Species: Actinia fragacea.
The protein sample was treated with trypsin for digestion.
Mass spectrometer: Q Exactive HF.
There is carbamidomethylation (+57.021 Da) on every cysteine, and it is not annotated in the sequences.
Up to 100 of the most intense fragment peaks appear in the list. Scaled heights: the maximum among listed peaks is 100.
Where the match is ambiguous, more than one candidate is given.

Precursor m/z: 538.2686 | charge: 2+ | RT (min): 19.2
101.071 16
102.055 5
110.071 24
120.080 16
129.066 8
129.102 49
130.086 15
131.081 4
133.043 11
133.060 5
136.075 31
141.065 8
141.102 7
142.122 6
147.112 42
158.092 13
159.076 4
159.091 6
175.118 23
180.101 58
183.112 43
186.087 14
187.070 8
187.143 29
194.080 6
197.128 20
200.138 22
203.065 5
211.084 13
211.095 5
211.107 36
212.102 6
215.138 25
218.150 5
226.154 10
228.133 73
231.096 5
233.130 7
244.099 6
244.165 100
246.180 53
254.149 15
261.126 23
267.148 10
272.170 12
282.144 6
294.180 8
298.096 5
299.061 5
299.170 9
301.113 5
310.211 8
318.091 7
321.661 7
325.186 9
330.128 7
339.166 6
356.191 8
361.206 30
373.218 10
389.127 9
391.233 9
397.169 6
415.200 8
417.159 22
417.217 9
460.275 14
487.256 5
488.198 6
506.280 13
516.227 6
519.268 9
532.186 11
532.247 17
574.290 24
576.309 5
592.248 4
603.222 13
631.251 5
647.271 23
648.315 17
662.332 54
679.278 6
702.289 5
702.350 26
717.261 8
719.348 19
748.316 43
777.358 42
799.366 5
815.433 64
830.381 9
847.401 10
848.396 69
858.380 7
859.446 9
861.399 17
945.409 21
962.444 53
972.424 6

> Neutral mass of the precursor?
1074.523 Da, i.e. (m/z − 1.00728) × 2.

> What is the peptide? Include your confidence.
LNADSDVDVK
P(correct): 99%
Runners-up: -

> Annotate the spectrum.
129.102 is y1-H2O | 130.086 is y1-NH3 | 147.112 is y1 | 200.138 is a2 | 211.107 is b2-NH3 | 228.133 is b2 | 246.180 is y2 | 282.144 is b3-NH3 | 299.170 is b3 | 301.113 is int NAD | 318.091 is int DSD | 330.128 is int DVD | 361.206 is y3 | 389.127 is int ADSD | 397.169 is b4-NH3 | 417.159 is int DSDV | 460.275 is y4 | 662.332 is y6 | 777.358 is y7 | 830.381 is y8-H2O | 848.396 is y8 | 945.409 is y9-NH3 | 962.444 is y9